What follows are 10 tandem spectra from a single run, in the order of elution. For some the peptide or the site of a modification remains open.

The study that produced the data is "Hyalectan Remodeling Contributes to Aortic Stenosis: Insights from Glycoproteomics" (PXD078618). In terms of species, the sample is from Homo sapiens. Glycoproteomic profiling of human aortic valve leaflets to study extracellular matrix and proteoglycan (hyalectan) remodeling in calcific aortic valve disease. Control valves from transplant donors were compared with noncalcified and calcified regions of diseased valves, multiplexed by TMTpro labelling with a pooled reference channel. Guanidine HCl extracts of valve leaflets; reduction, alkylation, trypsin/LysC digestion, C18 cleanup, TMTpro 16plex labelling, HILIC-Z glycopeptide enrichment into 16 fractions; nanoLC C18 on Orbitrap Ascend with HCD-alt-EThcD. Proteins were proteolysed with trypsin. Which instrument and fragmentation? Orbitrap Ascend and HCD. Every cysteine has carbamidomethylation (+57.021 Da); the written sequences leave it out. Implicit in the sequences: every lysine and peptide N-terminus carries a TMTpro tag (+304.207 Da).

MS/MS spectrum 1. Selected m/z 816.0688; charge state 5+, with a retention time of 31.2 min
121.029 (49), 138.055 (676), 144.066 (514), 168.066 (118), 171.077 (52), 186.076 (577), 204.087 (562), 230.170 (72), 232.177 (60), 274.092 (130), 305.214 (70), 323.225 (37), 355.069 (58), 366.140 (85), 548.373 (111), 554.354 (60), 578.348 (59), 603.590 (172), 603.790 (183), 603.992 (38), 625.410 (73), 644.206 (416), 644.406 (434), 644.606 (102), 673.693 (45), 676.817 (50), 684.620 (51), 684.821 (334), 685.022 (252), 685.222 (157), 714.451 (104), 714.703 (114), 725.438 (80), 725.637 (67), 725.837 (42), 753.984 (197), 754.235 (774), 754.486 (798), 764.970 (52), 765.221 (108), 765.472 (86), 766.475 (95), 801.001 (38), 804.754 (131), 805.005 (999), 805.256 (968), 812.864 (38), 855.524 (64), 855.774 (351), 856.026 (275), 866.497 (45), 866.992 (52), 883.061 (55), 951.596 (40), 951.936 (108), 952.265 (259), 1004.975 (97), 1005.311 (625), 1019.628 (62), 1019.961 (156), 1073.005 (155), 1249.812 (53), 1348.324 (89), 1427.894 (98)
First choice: no reliable match

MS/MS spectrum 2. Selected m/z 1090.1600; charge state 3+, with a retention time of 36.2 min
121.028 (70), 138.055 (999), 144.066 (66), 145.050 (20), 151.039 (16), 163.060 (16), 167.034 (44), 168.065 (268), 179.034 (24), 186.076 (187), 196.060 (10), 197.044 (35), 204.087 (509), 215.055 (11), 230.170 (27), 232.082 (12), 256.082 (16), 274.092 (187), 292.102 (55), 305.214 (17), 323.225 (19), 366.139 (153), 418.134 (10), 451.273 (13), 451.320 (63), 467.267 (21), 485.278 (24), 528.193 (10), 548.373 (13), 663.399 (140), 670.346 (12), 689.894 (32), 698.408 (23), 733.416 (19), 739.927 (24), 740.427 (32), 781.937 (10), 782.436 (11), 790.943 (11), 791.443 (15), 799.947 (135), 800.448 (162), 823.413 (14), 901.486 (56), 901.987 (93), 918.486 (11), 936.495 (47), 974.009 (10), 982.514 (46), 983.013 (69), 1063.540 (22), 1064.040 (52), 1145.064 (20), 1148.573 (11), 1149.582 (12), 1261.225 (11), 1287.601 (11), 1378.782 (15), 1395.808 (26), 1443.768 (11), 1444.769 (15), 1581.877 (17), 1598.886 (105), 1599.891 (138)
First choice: N[Glycan:HexNAc3Hex6NeuAc1]NSIPDK
Posterior probability: 90%
What each peak is: HexNAc fragment oxonium (138.055), HexNAc fragment oxonium (144.066), HexNAc-2H2O oxonium (168.065), HexNAc-H2O oxonium (186.076), HexNAc oxonium (204.087), NeuAc-H2O oxonium (274.092), NeuAc oxonium (292.102), cleaved tag (305.214), HexHexNAc oxonium (366.139), y_1+ (451.320), Hex2HexNAc oxonium (528.193), y_3+ (663.399), Y0++ (698.408), b_4+ (733.416), Y1++ (799.947), Y1++ 13C (800.448), Y2++ (901.486), Y2++ 13C (901.987), Y3++ (982.514), Y3++ 13C (983.013), Y4++ (1063.540), Y4++ 13C (1064.040), Y0+ (1395.808), Y1+ (1598.886), Y1+ 13C (1599.891)

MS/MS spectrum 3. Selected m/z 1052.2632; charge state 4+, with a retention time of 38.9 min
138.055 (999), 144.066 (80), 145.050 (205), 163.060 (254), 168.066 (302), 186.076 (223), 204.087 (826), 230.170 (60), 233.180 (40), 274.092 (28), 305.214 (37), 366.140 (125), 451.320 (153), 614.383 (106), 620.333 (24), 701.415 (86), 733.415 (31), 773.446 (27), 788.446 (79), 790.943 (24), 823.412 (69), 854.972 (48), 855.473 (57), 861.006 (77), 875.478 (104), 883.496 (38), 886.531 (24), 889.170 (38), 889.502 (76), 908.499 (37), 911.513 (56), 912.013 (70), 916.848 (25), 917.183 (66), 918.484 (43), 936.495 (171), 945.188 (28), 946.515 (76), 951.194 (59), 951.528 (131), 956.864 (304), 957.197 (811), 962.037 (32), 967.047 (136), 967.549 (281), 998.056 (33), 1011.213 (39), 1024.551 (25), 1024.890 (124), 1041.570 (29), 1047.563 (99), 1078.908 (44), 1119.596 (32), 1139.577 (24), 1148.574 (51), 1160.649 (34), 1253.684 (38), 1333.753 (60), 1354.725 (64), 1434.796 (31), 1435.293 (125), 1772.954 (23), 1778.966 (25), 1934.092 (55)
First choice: N[Glycan:HexNAc2Hex7]NSIPDKQITASSSYK
Posterior probability: 90%
What each peak is: HexNAc fragment oxonium (138.055), HexNAc fragment oxonium (144.066), HexNAc-2H2O oxonium (168.066), HexNAc-H2O oxonium (186.076), HexNAc oxonium (204.087), cleaved tag (305.214), HexHexNAc oxonium (366.140), y_1+ (451.320), y_2+ (614.383), b_3+ (620.333), y_3+ (701.415), b_4+ (733.415), int. PDKQ (773.446), y_4+ (788.446), y_10++ (861.006), y_5+ (875.478), int. PDKQI (886.531), Y0+++ (889.170), Y0+++ 13C (889.502), y_6+ (946.515), Y1+++ (956.864), Y1+++ 13C (957.197), y_12++ (967.047), y_12++ 13C (967.549), Y2+++ (1024.551), y_7+ (1047.563), y_8+ (1160.649), Y1++ (1434.796)

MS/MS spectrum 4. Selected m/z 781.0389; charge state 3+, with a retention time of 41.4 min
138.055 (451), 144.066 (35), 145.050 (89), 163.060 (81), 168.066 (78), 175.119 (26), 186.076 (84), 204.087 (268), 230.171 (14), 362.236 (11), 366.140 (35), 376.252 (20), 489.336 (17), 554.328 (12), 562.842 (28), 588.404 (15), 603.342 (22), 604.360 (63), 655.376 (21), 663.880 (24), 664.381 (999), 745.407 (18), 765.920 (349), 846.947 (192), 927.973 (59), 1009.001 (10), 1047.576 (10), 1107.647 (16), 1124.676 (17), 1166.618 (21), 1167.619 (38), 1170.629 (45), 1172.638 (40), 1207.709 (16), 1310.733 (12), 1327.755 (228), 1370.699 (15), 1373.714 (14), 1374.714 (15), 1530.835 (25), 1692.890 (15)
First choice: ALVN[Glycan:HexNAc2Hex5]FTR
Posterior probability: 90%
What each peak is: HexNAc fragment oxonium (138.055), HexNAc fragment oxonium (144.066), HexNAc-2H2O oxonium (168.066), y_1+ (175.119), HexNAc-H2O oxonium (186.076), HexNAc oxonium (204.087), HexHexNAc oxonium (366.140), b_1+ (376.252), b_2+ (489.336), Y0++ (562.842), b_3+ (588.404), Y1++ (664.381), Y2++ (765.920), Y3++ (846.947), Y4++ (927.973), Y5++ (1009.001), Y0+ (1124.676), Y1+ (1327.755), Y2+ (1530.835), Y3+ (1692.890)

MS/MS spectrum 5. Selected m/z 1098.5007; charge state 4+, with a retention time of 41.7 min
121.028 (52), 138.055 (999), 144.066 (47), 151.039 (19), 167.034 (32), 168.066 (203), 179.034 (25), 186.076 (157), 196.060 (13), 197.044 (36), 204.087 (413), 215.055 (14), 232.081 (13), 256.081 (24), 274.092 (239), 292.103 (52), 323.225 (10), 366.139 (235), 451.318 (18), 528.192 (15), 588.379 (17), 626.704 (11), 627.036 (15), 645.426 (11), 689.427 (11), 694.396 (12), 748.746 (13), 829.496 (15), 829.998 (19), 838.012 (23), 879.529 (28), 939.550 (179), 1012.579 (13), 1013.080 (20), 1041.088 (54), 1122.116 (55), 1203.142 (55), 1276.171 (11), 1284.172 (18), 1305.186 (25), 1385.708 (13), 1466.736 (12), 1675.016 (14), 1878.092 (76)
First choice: QVIQN[Glycan:HexNAc5Hex6Fuc1NeuAc2]VTHK
Posterior probability: 90%
What each peak is: HexNAc fragment oxonium (138.055), HexNAc fragment oxonium (144.066), HexNAc-2H2O oxonium (168.066), HexNAc-H2O oxonium (186.076), HexNAc oxonium (204.087), NeuAc-H2O oxonium (274.092), NeuAc oxonium (292.103), HexHexNAc oxonium (366.139), y_1+ (451.318), Hex2HexNAc oxonium (528.192), y_2+ (588.379), Y1+++ (626.704), Y1+++ 13C (627.036), b_3+ (645.426), y_3+ (689.427), Y2+++ (694.396), Y0++ (838.012), Y1++ (939.550), y_6-H2O+ (1012.579), Y2++ (1041.088), Y3++ (1122.116), Y4++ (1203.142), Y5++ (1284.172), Y0+ (1675.016), Y1+ (1878.092)

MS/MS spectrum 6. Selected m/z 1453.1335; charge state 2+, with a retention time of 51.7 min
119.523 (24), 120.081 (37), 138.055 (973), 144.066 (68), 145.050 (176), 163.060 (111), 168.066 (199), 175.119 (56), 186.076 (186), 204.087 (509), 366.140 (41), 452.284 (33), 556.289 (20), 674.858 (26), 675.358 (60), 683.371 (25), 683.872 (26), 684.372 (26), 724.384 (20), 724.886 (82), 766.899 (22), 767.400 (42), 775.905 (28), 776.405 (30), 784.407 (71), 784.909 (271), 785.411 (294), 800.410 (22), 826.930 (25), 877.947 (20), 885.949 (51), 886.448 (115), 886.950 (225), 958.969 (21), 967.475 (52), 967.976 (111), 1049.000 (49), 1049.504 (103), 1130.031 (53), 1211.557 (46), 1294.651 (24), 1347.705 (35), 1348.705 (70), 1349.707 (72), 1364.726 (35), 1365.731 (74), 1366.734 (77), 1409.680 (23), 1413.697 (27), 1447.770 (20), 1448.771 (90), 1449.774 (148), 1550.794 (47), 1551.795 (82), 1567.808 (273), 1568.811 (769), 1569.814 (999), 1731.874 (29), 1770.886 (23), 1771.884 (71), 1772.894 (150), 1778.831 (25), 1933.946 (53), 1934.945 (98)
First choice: FN[Glycan:HexNAc2Hex7]GSVSFFR
Posterior probability: 90%
What each peak is: imm F (120.081), HexNAc fragment oxonium (138.055), HexNAc fragment oxonium (144.066), HexNAc-2H2O oxonium (168.066), y_1+ (175.119), HexNAc-H2O oxonium (186.076), HexNAc oxonium (204.087), HexHexNAc oxonium (366.140), b_1+ (452.284), y_4+ (556.289), y_6-H2O+ (724.384), Y1++ (784.407), Y2++ (885.949), Y0+ (1364.726), Y1+ (1567.808), Y2+ (1770.886)

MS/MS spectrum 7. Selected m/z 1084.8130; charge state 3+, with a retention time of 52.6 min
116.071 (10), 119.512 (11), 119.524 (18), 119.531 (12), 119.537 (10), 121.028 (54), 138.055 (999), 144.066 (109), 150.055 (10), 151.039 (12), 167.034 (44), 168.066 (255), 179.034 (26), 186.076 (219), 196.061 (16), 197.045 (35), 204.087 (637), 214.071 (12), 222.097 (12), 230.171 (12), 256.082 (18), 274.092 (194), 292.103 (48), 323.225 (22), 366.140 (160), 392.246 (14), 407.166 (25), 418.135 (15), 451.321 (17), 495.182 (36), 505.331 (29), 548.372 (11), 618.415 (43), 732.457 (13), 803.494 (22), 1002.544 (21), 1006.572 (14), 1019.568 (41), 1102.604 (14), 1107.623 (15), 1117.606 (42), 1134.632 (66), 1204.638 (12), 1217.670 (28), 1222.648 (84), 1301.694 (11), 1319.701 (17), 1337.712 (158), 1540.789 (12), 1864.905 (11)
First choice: SIINATDP with an N-glycan of about 2118 Da, composition not settled
Posterior probability: 90%
What each peak is: y_1+ (116.071), HexNAc fragment oxonium (138.055), HexNAc fragment oxonium (144.066), HexNAc-2H2O oxonium (168.066), HexNAc-H2O oxonium (186.076), HexNAc oxonium (204.087), HexHexNAc oxonium (366.140), b_1+ (392.246), b_2+ (505.331), b_3+ (618.415), b_4+ (732.457), b_5+ (803.494), b_7-NH3+ (1002.544), b_7+ (1019.568), Y0+ (1134.632), Y1+ (1337.712), Y2+ (1540.789), Y4+ (1864.905)

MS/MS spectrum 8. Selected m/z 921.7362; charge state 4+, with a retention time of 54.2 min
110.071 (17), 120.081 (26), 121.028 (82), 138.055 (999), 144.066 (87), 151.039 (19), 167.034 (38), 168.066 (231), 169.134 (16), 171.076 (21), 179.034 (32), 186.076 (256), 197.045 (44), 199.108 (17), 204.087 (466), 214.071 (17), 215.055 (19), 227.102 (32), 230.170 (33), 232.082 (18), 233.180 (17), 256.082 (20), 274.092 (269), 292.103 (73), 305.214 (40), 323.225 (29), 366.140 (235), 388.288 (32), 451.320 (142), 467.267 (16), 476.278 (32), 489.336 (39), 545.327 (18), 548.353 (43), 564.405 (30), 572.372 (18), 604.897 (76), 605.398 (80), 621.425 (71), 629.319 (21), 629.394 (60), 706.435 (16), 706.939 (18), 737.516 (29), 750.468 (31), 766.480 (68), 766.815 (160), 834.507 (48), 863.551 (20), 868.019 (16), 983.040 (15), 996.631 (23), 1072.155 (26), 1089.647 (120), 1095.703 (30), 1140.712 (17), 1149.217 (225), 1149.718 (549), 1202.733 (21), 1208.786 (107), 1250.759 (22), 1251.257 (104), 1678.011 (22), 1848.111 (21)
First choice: KSATVIPEIEGIK with O-linked sugar of composition HexNAc3Hex3NeuAc1 (+1386.492 Da); the site is not settled
Posterior probability: 90%
What each peak is: HexNAc fragment oxonium (138.055), HexNAc fragment oxonium (144.066), HexNAc-2H2O oxonium (168.066), HexNAc-H2O oxonium (186.076), int. PE-CO (199.108), HexNAc oxonium (204.087), int. PE (227.102), NeuAc-H2O oxonium (274.092), NeuAc oxonium (292.103), cleaved tag (305.214), HexHexNAc oxonium (366.140), y_1+ (451.320), y_7++ (545.327), b_5++ (548.353), y_2+ (564.405), b_6++ (604.897), b_6++ 13C (605.398), y_3+ (621.425), b_1+ (737.516), y_4+ (750.468), Y0+++ (766.480), Y0+++ 13C (766.815), y_5+ (863.551), b_4+ (996.631), y_7+ (1089.647), b_5+ (1095.703), Y0++ (1149.217), Y0++ 13C (1149.718), y_8+ (1202.733), b_6+ (1208.786), Y1++ (1250.759)

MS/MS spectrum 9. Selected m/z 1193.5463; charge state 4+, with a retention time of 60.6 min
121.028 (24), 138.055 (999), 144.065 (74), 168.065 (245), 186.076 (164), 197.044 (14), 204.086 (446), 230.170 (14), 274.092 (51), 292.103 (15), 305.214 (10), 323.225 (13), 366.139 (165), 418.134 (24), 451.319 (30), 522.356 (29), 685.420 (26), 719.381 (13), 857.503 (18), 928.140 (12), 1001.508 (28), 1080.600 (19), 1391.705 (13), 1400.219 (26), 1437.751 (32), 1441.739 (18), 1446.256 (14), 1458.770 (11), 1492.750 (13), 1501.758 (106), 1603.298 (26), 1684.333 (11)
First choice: none found

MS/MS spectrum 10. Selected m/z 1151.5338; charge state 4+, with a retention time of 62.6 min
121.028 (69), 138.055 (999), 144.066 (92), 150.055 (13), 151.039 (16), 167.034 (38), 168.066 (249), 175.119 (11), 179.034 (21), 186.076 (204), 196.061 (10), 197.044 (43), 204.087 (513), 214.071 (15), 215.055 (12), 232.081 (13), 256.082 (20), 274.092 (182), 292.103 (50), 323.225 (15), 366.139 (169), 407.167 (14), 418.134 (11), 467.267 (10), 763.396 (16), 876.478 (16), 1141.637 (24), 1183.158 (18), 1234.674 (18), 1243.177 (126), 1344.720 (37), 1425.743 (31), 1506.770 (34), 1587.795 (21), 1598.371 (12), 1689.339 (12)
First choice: not identified